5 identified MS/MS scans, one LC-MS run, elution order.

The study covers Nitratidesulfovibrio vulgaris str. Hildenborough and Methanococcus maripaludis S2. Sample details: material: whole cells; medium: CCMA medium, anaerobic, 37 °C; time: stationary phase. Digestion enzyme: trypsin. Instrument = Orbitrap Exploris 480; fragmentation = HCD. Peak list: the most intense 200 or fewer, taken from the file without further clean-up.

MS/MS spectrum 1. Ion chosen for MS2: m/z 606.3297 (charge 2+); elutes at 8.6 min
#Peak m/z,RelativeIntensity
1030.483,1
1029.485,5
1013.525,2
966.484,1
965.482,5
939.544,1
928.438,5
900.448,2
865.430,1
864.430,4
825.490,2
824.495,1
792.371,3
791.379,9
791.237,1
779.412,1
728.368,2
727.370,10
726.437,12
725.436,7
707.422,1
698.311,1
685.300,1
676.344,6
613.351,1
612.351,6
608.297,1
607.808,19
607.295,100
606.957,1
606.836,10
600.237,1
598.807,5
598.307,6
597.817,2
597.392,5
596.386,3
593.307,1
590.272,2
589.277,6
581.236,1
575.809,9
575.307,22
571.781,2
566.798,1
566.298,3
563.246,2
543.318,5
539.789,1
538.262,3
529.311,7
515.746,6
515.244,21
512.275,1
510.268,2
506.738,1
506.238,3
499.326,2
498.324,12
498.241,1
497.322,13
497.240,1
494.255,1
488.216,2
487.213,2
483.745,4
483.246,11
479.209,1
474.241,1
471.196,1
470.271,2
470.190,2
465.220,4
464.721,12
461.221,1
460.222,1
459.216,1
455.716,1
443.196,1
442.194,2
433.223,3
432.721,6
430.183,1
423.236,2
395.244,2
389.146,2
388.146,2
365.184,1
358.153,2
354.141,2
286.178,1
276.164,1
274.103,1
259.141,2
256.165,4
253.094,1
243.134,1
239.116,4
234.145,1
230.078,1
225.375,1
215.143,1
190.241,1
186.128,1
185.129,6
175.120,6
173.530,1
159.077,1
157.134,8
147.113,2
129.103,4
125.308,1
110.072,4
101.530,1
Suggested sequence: TGDNVEVPPKR 90%
Modified residues: none
Monoisotopic mass: 1210.6306 Da
Backbone bonds with an ion: 7 of 10
Source protein: Integration host factor, beta subunit (DVU_2973, Q726Y3)
Residues the ladder does not order: T1-G2, P8-K10
Fragment ions: y(4) at 497.322, y(6) at 725.436, y(1) at 175.120, y(5) at 596.386, b(5) at 487.213, b(4) at 388.146, b(5)-NH3 at 470.190, parent-NH3^2 at 597.817, b(10)-H2O^2 at 510.268, a(5) at 459.216, b(2) at 159.077, b(3) at 274.103, y(7) at 824.495, y(6)-H2O at 707.422, b(7)-NH3 at 698.311, b(5)-NH3+i at 471.196

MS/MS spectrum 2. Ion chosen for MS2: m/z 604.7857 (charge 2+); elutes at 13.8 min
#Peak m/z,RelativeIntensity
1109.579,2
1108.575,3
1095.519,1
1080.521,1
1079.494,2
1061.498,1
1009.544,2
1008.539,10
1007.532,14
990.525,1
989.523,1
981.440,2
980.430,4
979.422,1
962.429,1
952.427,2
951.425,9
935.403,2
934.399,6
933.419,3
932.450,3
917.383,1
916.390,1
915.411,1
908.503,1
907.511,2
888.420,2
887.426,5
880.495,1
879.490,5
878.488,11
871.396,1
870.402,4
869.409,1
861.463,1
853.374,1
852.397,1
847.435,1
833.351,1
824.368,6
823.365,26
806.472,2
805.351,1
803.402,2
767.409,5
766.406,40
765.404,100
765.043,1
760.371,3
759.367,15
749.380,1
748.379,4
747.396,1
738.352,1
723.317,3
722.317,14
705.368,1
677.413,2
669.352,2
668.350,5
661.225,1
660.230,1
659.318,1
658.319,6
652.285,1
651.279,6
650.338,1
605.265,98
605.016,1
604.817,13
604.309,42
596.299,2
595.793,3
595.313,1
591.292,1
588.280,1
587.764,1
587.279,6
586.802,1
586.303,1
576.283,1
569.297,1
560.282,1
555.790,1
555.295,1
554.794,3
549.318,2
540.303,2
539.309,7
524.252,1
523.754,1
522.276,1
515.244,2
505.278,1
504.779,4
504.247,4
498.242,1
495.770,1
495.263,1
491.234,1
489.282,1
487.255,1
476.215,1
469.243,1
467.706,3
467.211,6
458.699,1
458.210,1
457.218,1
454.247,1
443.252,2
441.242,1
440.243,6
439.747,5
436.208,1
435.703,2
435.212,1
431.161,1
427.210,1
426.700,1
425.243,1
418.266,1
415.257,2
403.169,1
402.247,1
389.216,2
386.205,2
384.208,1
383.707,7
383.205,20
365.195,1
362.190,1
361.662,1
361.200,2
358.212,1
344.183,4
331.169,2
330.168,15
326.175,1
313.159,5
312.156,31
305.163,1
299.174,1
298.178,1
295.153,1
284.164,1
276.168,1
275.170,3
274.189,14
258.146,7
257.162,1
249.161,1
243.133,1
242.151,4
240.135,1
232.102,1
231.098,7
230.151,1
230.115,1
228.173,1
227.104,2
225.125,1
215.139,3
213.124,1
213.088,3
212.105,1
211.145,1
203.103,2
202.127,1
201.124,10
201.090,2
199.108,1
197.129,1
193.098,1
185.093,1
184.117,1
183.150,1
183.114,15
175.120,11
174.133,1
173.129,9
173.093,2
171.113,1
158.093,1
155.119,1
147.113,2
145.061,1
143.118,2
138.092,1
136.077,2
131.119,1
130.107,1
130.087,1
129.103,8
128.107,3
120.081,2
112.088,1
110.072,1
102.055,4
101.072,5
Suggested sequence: SGLQTAM[Oxidation]DDVR 99%
Modified residues: oxidation on M7
Monoisotopic mass: 1207.5503 Da
Backbone bonds with an ion: 9 of 10
Source protein: Phosphoenolpyruvate synthase (DVU_1833, Q72B07)
Residues the ladder does not order: S1-G2
Fragment ions: y(7) at 823.365, y(7)-CH4SO at 759.367, y(2) at 274.189, y(6) at 722.317, y(1) at 175.120, y(8) at 951.425, b(3) at 258.146, y(8)-H2O^2 at 467.211, y(5)-CH4SO at 587.279, y(6)-CH4SO at 658.319, y(8)-NH3 at 934.399, y(5) at 651.279, y(7)+i at 824.368, immonium Q at 101.072, y(8)-CH4SO at 887.426, y(4) at 504.247, y(7)-CH4SO+i at 760.371, y(8)-H2O at 933.419, y(8)-NH3^2 at 467.706, y(6)+i at 723.317, y(3) at 389.216, b(4) at 386.205, y(8)+i at 952.427, y(8)-NH3+i at 935.403, y(7)-H2O at 805.351, b(2) at 145.061, y(6)-CH4SO+i at 659.318, b(3)-H2O at 240.135, y(1)-NH3 at 158.093, b(5)-H2O at 469.243, y(8)^2 at 476.215, y(5)-CH4SO+i at 588.280, b(5) at 487.255, y(9)-H2O^2 at 523.754, y(5)+i at 652.285, int. GLQ at 299.174, y(6)^2 at 361.662, y(2)-NH3 at 257.162, a(3) at 230.151, a(4) at 358.212, immonium R-NH3 at 112.088, y(9)-H2O^2+i at 524.252
Likely co-fragmented peptide: VTELPEVQHR [z=2] - b(2) at 201.124, b(3) at 330.168, b(4) at 443.252, y(4) at 539.309, b(5) at 540.303, y(5) at 668.350, b(6) at 669.352, y(6) at 765.404, y(7) at 878.488, y(8) at 1007.532, y(9) at 1108.575

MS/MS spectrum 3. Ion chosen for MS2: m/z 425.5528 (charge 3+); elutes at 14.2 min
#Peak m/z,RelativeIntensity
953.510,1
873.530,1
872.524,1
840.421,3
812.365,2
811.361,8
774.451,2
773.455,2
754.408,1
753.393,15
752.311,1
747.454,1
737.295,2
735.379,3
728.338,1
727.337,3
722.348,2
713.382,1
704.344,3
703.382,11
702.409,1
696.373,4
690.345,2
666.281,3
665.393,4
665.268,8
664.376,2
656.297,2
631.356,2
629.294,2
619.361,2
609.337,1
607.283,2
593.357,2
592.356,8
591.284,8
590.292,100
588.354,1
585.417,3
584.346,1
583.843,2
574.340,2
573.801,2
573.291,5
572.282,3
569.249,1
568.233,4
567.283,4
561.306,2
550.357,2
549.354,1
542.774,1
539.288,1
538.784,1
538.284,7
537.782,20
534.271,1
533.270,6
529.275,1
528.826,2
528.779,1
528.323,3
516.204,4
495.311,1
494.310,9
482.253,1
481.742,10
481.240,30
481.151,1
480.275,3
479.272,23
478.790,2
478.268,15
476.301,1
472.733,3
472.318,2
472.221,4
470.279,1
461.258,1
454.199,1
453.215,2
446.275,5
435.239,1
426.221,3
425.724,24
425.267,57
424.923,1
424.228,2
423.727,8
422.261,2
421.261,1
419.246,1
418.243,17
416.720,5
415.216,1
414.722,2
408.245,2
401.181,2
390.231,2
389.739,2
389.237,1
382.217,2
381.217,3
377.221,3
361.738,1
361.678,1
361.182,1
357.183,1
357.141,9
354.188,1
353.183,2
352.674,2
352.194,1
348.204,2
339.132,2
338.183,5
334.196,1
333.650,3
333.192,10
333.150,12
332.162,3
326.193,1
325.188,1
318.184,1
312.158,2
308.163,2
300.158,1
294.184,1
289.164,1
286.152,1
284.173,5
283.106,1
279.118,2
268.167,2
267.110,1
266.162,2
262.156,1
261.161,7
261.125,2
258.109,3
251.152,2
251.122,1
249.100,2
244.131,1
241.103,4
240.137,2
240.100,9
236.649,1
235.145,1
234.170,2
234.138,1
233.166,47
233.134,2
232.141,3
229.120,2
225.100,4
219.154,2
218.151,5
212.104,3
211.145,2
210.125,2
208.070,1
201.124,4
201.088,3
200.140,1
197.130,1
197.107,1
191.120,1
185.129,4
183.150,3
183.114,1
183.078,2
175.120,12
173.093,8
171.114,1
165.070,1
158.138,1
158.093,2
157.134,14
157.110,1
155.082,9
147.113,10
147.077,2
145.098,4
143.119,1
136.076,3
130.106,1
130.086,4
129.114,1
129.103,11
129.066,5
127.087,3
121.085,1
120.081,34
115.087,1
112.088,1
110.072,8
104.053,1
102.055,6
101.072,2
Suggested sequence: EAIDREDLTGR 99%
Modified residues: none
Monoisotopic mass: 1273.6262 Da
Backbone bonds with an ion: 9 of 10
Source protein: Membrane protein, putative (DVU_1762, Q72B74)
Residues the ladder does not order: E1-A2
Fragment ions: y(8)^2 at 481.240, y(9)^2 at 537.782, y(1) at 175.120, y(3) at 333.192, y(8)^2+i at 481.742, y(7)^2 at 423.727, b(7)-H2O at 811.361, a(2) at 173.093, y(9)^2+i at 538.284, a(1) at 102.055, y(4) at 446.275, y(8)-NH3^2 at 472.733, y(2) at 232.141, b(2) at 201.088, b(7)-H2O+i at 812.365, y(1)-NH3 at 158.093, y(7)^2+i at 424.228, y(5) at 561.306, b(2)-H2O at 183.078, y(6) at 690.345, y(7)-H2O^2 at 414.722, y(9)-H2O^2 at 528.779, immonium R-NH3 at 112.088, y(9)^2+3i at 539.288, y(7)-NH3^2 at 415.216, y(3)+i at 334.196, y(9)^2+2i at 538.784, immonium R at 129.114, y(1)-H2O at 157.110
Likely co-fragmented peptide: ALDKFVR [z=2] - b(2) at 185.129, b(3) at 300.158, y(3) at 421.261, y(4) at 549.354, y(5) at 664.376

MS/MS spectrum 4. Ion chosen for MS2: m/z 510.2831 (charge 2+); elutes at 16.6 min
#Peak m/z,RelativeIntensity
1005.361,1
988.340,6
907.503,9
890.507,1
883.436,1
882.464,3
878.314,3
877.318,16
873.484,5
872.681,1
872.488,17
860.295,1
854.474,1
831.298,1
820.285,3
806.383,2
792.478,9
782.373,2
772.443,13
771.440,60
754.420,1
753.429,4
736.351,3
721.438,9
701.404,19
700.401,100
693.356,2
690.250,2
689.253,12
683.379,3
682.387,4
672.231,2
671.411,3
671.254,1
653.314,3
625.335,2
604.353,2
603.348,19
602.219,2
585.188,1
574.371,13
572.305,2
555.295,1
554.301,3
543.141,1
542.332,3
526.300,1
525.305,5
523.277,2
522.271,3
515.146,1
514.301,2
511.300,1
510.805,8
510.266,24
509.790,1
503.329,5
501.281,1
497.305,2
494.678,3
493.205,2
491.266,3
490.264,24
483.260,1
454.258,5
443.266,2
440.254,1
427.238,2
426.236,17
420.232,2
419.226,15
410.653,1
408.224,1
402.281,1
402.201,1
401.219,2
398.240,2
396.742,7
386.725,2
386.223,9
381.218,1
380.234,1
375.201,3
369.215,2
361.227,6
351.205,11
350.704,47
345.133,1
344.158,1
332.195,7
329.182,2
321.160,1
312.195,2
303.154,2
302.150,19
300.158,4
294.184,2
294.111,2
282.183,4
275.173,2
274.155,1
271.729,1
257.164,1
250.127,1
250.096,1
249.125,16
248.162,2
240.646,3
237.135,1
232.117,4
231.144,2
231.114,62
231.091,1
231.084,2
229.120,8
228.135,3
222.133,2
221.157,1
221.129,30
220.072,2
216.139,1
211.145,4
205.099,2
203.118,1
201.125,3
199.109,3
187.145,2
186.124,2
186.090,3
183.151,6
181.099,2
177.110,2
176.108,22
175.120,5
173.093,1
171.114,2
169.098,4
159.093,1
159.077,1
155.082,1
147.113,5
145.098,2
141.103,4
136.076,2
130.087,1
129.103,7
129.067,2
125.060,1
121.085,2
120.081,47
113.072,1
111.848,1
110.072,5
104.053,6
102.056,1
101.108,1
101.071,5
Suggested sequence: FTAPLASGQK 99%
Modified residues: none
Monoisotopic mass: 1018.5447 Da
Backbone bonds with an ion: 9 of 9
Source protein: Uncharacterized protein (DVU_0495, Q72ES4)
Residues the ladder does not order: none
Fragment ions: y(7) at 700.401, b(2)-H2O at 231.114, y(8) at 771.440, y(7)^2 at 350.704, immonium F at 120.081, a(2) at 221.129, y(5) at 490.264, y(7)+i at 701.404, b(3)-H2O at 302.150, y(6) at 603.348, y(9) at 872.488, int. PLASG at 426.236, b(2) at 249.125, y(4) at 419.226, y(8)+i at 772.443, y(7)^2+i at 351.205, y(8)^2 at 386.223, y(1)-H2O at 129.103, y(3) at 332.195, int. PL-CO at 183.151, immonium Q at 101.071, y(1) at 147.113, y(9)+i at 873.484, int. AP at 169.098, y(7)-H2O at 682.387, int. APL at 282.183, int. AP-CO at 141.103, int. PL at 211.145, b(2)-H2O+i at 232.117, y(8)-H2O at 753.429, y(5)+i at 491.266, y(7)-NH3 at 683.379, int. GQ at 186.090, y(8)^2+i at 386.725, a(2)+i at 222.133, y(6)+i at 604.353, y(4)+i at 420.232, immonium F+i at 121.085, int. LASG at 329.182, int. TA-CO at 145.098, y(4)-H2O at 401.219, int. PLAS at 369.215, int. PLASG+i at 427.238, b(3)-H2O+i at 303.154, y(2) at 275.173, y(9)-H2O at 854.474, y(1)-NH3 at 130.087, b(2)+i at 250.127, int. TA at 173.093, int. TA-H2O at 155.082, int. ASGQ at 344.158, y(2)-H2O at 257.164, y(4)-NH3 at 402.201, int. AS at 159.077, parent-H2O^2 at 501.281, immonium K at 101.108
Likely co-fragmented peptide: LDAFATVKR [z=2] - y(1) at 175.120, b(2) at 229.120, b(3) at 300.158, y(3) at 402.281, y(4) at 503.329, y(5) at 574.371, y(6) at 721.438, y(7) at 792.478, y(8) at 907.503

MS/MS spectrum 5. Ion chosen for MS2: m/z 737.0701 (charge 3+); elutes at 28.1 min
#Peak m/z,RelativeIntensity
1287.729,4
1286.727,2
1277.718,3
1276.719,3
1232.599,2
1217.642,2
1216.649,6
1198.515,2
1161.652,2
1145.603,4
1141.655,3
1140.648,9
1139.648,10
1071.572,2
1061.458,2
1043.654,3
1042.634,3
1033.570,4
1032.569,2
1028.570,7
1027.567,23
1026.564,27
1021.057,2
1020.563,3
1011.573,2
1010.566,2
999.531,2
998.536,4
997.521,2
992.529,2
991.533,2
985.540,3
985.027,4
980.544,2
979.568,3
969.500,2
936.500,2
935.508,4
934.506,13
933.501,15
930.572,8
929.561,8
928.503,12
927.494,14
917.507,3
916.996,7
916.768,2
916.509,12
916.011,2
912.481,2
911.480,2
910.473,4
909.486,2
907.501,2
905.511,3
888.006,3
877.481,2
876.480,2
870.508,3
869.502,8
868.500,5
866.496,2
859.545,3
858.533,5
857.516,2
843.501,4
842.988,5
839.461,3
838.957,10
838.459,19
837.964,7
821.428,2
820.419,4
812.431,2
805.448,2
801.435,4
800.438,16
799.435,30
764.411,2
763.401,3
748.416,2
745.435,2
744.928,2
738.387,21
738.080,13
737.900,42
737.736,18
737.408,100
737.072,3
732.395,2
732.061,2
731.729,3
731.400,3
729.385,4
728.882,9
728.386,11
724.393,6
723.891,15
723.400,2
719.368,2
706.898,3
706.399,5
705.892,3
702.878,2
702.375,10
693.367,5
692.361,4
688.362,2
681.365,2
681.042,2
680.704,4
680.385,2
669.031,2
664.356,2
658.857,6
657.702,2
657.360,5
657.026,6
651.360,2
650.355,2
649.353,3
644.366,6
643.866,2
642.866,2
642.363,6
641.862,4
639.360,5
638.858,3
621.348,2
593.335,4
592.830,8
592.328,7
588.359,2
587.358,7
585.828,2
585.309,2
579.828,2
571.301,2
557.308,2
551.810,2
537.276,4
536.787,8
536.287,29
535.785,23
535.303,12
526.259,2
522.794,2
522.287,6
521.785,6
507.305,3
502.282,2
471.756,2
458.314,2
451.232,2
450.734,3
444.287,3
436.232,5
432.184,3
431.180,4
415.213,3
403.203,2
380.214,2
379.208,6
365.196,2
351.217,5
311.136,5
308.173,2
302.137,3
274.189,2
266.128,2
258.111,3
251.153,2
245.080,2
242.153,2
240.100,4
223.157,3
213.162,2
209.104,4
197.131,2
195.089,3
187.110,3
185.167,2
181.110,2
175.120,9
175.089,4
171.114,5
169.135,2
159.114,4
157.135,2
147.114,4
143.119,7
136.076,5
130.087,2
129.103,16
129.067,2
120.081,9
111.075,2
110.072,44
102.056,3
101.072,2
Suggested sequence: AVAHGVPMGLHIVQPDEALVR 99%
Modified residues: none
Monoisotopic mass: 2208.1837 Da
Backbone bonds with an ion: 17 of 20
Source protein: HPCH/HPAI aldolase family protein (DVU_0343, Q72F71)
Residues the ladder does not order: A1-V2, P7-M8, A18-L19
Fragment ions: immonium H at 110.072, y(7) at 799.435, b(11)^2+i at 536.287, y(9) at 1026.564, b(11)^2 at 535.785, y(9)+i at 1027.567, y(7)+i at 800.438, b(10) at 933.501, y(8) at 927.494, b(10)+i at 934.506, y(8)+i at 928.503, b(6) at 535.303, y(10) at 1139.648, y(6) at 702.375, y(10)+i at 1140.648, y(1) at 175.120, b(11)^2+2i at 536.787, b(12)^2+i at 592.830, b(12)^2 at 592.328, y(5) at 587.358, y(15)^2 at 837.964, y(9)+2i at 1028.570, a(2) at 143.119, b(13)^2+i at 642.363, b(4) at 379.208, b(5) at 436.232, b(2) at 171.114, a(4) at 351.217, y(8)-NH3 at 910.473, b(9) at 820.419, y(7)+2i at 801.435, b(10)+2i at 935.508, b(13)^2 at 641.862, b(12)^2+2i at 593.335, int. AH at 209.104, int. LH-CO at 223.157, immonium E at 102.056, a(6) at 507.305, y(11)^2 at 638.858, int. HG at 195.089, y(10)+2i at 1141.655, parent-NH3^3 at 731.400, parent-NH3^3+i at 731.729, y(11)+i at 1277.718, int. PMGLHI at 649.353, b(8) at 763.401, a(10) at 905.511, parent^3 at 737.072, b(14)^2 at 705.892, y(11) at 1276.719, b(13)^2+2i at 642.866, b(9)+i at 821.428, b(3) at 242.153, y(4) at 458.314, int. AH-CO at 181.110, immonium H+i at 111.075, int. IV-CO at 185.167, parent-NH3^3+2i at 732.061, y(5)+i at 588.359, y(17)^2 at 916.011, parent-NH3^3+3i at 732.395, y(8)-H2O at 909.486, int. LH at 251.153, int. AHG at 266.128, b(8)+i at 764.411, int. PMGLHI+i at 650.355, y(8)-NH3+i at 911.480, int. DE at 245.080, int. VAHG at 365.196, y(8)-NH3+2i at 912.481, y(17)-NH3^2 at 907.501, b(4)+i at 380.214, int. VP at 197.131, int. VP-CO at 169.135, int. PMGLHI+2i at 651.360, int. IV at 213.162, int. VAH at 308.173, immonium Q at 101.072, y(2) at 274.189